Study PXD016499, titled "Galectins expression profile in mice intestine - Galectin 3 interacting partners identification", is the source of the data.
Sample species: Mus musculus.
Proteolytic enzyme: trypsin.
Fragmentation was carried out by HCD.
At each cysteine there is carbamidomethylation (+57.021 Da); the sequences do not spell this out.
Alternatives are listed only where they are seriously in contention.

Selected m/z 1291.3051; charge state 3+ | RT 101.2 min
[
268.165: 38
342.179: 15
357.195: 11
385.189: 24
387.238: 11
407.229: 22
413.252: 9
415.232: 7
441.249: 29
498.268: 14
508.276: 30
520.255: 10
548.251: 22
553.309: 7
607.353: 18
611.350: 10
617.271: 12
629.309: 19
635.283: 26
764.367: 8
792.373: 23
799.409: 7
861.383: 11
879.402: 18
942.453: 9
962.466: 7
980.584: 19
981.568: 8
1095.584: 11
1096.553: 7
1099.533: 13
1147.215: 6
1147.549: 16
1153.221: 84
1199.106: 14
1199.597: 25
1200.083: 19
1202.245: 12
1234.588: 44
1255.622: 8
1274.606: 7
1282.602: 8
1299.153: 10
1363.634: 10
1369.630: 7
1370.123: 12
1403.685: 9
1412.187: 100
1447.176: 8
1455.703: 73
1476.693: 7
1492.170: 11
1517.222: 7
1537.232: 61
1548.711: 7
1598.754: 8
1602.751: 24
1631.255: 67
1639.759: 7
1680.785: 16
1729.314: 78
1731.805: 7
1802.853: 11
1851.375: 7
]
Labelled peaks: y(3)+ +YPK 407.229, y(4)+ +T 508.276, y(5)+ +V 607.353, y(8)+ +IFI 980.584, y(9)+ +D 1095.584, y(21)++ 1199.106, y(22)++ +L 1255.622, y(23)++ +S 1299.153, y(25)++ +PE 1412.187, y(26)++ +S 1455.703, y(27)++ +Y 1537.232, y(28)++ +M 1602.751, y(29)++ +G 1631.255, y(30)++ +V 1680.785, y(31)++ +P 1729.314, y(32)++ +F 1802.853, y(32)+++ 1202.245, y(33)++ +P 1851.375, y(33)+++ 1234.588, b(3)+ +GIP 268.165, b(4)+ +F 415.232, b(6)+ +PV 611.350, b(8)+ +GM 799.409, b(9)+ +Y 962.466, y(25)-NH3++ 1403.685, y(26)-NH3++ 1447.176, internal-PFP 342.179, internal-PFPVG 498.268, y(21)++ isotope 1199.597
Putative peptide: GIPFPVGMYSPESLSLAENTSNVRDDDIFIVTYPK
P(correct): 90%
PTMs: none; Share of listed intensity explained: 60%; Bonds covered: 17 of 34; Species: Mus musculus; Precursor neutral mass: 3870.893 Da